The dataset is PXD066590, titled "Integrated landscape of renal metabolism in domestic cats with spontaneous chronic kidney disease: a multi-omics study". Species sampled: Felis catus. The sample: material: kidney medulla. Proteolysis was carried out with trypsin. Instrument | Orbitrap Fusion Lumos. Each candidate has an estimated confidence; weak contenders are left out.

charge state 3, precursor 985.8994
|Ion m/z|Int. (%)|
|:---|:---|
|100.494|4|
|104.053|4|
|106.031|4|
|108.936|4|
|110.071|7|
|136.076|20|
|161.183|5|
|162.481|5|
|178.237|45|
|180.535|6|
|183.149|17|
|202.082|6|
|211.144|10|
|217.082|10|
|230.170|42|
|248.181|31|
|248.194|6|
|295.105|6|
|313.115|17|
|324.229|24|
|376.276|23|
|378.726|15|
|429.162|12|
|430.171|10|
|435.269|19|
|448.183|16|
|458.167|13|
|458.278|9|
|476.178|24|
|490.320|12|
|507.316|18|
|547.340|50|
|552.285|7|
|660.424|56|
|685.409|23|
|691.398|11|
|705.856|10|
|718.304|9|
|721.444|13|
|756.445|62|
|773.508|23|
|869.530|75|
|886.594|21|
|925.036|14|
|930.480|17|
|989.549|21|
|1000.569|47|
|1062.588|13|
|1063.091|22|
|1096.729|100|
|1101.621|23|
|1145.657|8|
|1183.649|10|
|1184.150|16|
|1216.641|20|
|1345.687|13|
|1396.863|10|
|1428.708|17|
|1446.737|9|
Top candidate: [+229.1629]-VELNALMTDETISNVPILILGNK[+229.1629] (confident, 99%)
PTMs: a TMT 6/10/11-plex tag on the N-terminus and a TMT 6/10/11-plex tag on K23 | Mass error: -0.1 ppm | Bond coverage: 17 of 22 | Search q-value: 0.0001 | From protein: small monomeric GTPase (SAR1A, A0ABI7YVS7) | Position in protein: 113-135 | Measured neutral mass: 2954.676 Da
Matched peaks: immonium M = 104.053 | int. PI-CO = 183.149 | int. SN = 202.082 | int. PI = 211.144 | int. TD = 217.082 | tag ion = 230.170 | int. PIL = 324.229 | y1 = 376.276 | b2 = 458.278 | y2 = 490.320 | y3 = 547.340 | y4 = 660.424 | b4 = 685.409 | b5 = 756.445 | y5 = 773.508 | b6 = 869.530 | y6 = 886.594 | b7 = 1000.569 | y8 = 1096.729 | b8 = 1101.621 | b9 = 1216.641 | b10 = 1345.687 | y11 = 1396.863 | b11 = 1446.737